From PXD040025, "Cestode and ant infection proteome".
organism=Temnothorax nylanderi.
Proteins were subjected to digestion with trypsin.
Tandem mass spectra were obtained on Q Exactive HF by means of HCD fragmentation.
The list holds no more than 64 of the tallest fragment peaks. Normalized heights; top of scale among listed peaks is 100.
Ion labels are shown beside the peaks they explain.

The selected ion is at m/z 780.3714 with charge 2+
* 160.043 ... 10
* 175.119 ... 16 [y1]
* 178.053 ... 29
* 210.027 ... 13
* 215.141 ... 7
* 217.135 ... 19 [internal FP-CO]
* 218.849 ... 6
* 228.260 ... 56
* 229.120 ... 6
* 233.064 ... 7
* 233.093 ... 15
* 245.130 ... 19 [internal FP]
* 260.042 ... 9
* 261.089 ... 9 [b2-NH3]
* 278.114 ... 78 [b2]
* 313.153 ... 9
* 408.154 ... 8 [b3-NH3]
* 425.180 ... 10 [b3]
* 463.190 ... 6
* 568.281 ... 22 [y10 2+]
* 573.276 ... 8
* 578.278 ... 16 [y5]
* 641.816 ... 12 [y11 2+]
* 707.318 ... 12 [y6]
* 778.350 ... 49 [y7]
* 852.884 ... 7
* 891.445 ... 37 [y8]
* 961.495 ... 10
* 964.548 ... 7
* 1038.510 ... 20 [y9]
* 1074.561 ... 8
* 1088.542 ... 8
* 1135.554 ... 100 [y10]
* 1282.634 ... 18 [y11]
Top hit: YNFPFLAESC(cam)GVR 99%
Mods: carbamidomethylation on C10
Molecular formula: C71H102N18O20S
Theoretical neutral mass: 1558.7238 Da
Mass error: +2.8 ppm
Cleavages seen: 8 of 12
Neutral mass: 1558.728 Da